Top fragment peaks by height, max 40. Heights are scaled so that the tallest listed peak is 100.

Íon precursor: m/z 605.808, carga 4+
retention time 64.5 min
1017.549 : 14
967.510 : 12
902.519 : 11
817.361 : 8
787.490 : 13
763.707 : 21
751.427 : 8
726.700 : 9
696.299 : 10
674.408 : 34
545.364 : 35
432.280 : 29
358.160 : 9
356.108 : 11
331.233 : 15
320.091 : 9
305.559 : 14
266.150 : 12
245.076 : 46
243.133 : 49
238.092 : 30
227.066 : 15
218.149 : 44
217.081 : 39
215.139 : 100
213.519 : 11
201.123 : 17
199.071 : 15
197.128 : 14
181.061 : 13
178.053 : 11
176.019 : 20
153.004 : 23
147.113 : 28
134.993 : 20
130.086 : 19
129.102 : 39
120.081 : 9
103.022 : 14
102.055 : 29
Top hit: LEDECSELKKDIDDLELTLAK (0.99)
PTMs: none
Matched intensity: 74%
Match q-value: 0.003
Residues the ladder does not order: L1-E2, C5-L8, K9-I12
Interpreted peaks:
102.055,imm. E
129.102,y1-H2O
130.086,y1-NH3
147.113,y1
199.071,internal-SE-H2O
201.123,y2-NH3
215.139,a2
217.081,internal-SE
218.149,y2
227.066,internal-ED-H2O
243.133,b2
245.076,internal-ED
320.091,internal-ECS
331.233,y3
358.160,b3
432.280,y4
545.364,y5
674.408,y6
726.700,y19³⁺
751.427,y13²⁺
787.490,y7
817.361,b14²⁺
902.519,y8
967.510,y17²⁺
1017.549,y9

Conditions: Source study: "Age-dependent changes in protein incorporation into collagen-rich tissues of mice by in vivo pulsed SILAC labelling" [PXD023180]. organism=Mus musculus. Sample conditions: treatment: pulsed SILAC heavy lysine diet. Proteolysis: trypsin. Fragmentation by HCD.